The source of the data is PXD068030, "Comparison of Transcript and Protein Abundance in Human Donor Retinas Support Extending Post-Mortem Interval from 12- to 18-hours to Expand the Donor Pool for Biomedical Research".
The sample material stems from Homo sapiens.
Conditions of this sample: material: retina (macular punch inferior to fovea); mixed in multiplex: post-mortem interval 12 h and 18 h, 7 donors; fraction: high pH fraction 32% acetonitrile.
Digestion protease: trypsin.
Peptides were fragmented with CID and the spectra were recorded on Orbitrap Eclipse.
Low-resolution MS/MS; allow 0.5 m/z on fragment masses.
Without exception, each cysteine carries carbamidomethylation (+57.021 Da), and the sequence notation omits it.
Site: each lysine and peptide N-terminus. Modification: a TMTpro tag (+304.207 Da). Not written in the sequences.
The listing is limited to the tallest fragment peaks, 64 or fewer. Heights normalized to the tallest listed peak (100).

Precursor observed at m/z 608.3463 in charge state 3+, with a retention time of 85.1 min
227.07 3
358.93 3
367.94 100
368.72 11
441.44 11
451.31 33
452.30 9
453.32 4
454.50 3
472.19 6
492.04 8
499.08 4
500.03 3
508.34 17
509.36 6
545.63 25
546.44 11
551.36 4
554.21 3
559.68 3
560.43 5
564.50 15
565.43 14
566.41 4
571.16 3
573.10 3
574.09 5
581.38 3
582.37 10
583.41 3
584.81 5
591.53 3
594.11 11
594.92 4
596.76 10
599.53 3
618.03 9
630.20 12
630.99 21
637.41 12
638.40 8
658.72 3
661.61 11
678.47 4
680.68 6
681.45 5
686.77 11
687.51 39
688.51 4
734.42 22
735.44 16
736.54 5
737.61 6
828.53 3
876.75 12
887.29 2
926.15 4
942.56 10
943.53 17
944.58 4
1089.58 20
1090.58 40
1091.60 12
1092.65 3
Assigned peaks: y4^2 at 367.94, y5^2 at 441.44, y1 at 451.31, y1 isotope at 452.30, y2 at 508.34, y2 isotope at 509.36, b6^2 at 545.63, b7-18^2 at 584.81, b7^2 at 594.11, y3 at 637.41, b9^2 at 686.77, y4 at 734.42, b5 at 942.56, b6 at 1089.58
Best hit: VYLFDFPEGK
Assignment confidence: 99%
Competing matches: -
Molecular formula: C76[13C]14H133N13[15N]4O22
Bond coverage: 5 of 9
Species: Homo sapiens
Residues whose order the peaks leave open: V1-D5